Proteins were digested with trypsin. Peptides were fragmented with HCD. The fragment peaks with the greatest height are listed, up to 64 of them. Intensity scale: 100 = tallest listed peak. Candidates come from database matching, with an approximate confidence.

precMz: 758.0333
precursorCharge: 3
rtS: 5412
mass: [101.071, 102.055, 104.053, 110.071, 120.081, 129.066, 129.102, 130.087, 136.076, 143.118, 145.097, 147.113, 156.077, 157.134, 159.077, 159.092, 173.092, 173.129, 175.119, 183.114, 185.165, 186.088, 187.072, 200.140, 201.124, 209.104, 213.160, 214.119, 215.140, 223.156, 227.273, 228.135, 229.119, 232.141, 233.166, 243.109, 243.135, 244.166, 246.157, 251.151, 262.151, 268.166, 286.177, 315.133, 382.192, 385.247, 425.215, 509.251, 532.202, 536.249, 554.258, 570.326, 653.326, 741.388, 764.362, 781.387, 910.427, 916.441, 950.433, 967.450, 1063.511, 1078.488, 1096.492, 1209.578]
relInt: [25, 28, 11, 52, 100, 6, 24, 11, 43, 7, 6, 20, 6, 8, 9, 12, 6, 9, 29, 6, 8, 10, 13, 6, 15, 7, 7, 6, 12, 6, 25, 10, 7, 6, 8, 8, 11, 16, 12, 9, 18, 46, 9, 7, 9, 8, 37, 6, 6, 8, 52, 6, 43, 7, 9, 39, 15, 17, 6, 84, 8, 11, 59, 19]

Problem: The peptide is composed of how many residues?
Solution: 21 amino acid residues.

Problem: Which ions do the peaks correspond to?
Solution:
| m/z | ion |
|---|---|
| 120.081 | imm(F) |
| 967.450 | y8 |
| 1096.492 | y9 |
| 554.258 | y4 |
| 268.166 | b3-H2O |
| 136.076 | imm(Y) |
| 653.326 | y5 |
| 781.387 | y6 |
| 425.215 | y3 |
| 175.119 | y1 |
| 102.055 | imm(E) |
| 101.071 | imm(Q) |
| 1209.578 | y10 |
| 262.151 | y2 |
| 916.441 | b10 |
| 201.124 | internal VE-CO |
| 910.427 | y7 |
| 187.072 | internal EG |
| 215.140 | internal TI |
| 1078.488 | y9-H2O |
| 243.135 | internal LE |
| 186.088 | internal NA |
| 228.135 | internal QV |
| 286.177 | b3 |
| 159.077 | internal EG-CO |
| 764.362 | y6-NH3 |
| 382.192 | y6-H2O^2 |
| 536.249 | y4-H2O |
| 1063.511 | b11 |
| 385.247 | b4 |
| 185.165 | internal IV-CO |
| 243.109 | internal NAG |
| 213.160 | internal IV |
| 229.119 | internal VE |
| 315.133 | internal GEQ |
| 214.119 | internal VN |
| 173.092 | b2 |
| 129.066 | internal AG |
| 950.433 | y8-NH3 |
| 145.097 | a2 |
| 200.140 | internal QV-CO |
| 570.326 | b6 |

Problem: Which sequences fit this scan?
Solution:
#1 ATIVNAGSSDFLEGEQVEYSR (99%)